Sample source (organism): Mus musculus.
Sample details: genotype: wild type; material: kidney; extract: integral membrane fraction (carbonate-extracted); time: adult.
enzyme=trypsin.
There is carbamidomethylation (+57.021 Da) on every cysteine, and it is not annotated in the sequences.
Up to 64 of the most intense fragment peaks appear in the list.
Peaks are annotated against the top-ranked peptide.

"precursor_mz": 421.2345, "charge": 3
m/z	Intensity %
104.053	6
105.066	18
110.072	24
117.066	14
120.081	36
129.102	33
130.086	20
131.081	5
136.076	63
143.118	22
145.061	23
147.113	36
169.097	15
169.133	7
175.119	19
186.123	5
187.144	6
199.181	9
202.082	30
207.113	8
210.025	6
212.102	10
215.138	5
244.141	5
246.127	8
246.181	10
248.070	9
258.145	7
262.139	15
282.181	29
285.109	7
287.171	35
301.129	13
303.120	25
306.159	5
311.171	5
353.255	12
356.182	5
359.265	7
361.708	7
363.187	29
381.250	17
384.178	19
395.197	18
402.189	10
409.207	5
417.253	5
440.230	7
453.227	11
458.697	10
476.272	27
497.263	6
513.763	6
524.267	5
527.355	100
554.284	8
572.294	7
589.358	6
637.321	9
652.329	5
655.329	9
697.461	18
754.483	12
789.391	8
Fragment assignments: 147.11: y1, 262.14: y2, 363.19: y3, 476.27: y4, 589.36: y5, 303.12: b2, 402.19: b3, 572.29: b5, 129.10: y1-H2O, 130.09: y1-NH3, 285.11: b2-H2O, 384.18: b3-H2O, 497.26: b4-H2O, 554.28: b5-H2O, 655.33: b6-H2O, 110.07: immonium H
Suggested sequence: (fo)-HHVLGTIITDK
Reliability: moderate, 75%
Observed mass: 1260.682 Da